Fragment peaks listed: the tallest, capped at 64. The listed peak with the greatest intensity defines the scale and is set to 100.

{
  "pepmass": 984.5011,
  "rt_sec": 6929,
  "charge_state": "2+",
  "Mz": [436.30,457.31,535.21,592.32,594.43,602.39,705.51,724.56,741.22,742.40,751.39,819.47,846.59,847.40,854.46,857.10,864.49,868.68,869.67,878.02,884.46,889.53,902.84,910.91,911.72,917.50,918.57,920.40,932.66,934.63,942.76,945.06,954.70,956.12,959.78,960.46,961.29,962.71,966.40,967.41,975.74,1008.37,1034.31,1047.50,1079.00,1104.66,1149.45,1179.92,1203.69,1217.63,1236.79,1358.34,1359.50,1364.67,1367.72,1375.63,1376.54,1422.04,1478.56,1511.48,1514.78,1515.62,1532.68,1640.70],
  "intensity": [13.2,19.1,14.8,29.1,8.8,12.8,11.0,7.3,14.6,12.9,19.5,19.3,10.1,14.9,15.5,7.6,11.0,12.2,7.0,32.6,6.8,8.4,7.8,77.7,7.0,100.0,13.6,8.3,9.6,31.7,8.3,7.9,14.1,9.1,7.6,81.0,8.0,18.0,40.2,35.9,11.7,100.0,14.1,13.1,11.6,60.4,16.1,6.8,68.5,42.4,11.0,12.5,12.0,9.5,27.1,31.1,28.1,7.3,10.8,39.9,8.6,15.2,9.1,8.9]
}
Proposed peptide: NVFEGGFLGLDNIGVFNR [99%]
Formula: C90H134N24O26
Calculated mass: 1966.9901 Da
Precursor mass error: -1.3 ppm
Matched intensity: 31%
Cleavages seen: 12 of 17
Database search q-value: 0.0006
Ions assigned: y3 436.30, y4 535.21, y5 592.32, y6 705.51, b7 751.39, y7 819.47, b8-H2O 846.59, b8-NH3 847.40, b8 864.49, y16++ 878.02, y8 934.63, precursor-H2O++ 975.74, b10 1034.31, y9 1047.50, y10 1104.66, b11 1149.45, y11 1217.63, y12 1364.67, y14 1478.56, b15-H2O 1514.78, b15-NH3 1515.62, b15 1532.68

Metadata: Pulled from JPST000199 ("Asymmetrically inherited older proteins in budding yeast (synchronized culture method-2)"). The analysed material came from Saccharomyces cerevisiae. Recorded for this sample: run type: fraction series; material: mother cells; time: one synchronized cell cycle from virgin G1 cells; fraction: 4. enzyme=trypsin. Instrument for these spectra: LTQ Orbitrap. Fragment masses are of low resolution, good to about 0.5 m/z.